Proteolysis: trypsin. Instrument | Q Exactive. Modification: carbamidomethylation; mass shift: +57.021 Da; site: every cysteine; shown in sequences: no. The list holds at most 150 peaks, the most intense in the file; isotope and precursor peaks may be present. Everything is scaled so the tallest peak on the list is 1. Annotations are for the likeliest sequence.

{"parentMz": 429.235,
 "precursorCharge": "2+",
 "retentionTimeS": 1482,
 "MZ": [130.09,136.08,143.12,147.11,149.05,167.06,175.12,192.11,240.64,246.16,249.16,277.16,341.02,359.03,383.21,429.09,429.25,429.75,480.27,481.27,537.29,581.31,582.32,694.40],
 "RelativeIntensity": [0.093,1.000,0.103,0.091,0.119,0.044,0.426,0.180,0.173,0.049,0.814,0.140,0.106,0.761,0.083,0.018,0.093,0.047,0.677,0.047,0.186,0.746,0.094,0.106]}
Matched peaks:
imm Y 136.08
y1 175.12
y4++ 240.64
y2 246.16
a2 249.16
b2 277.16
y3 383.21
y4 480.27
y4 13C 481.27
y5 581.31
y5 13C 582.32
y6 694.40
Hits:
1. YLTPHAR	0.99
Mods: none; Chemical formula: C39H60N12O10; Backbone bonds with an ion: 6 of 6; Observed mass: 856.455 Da; Order taken from the database: none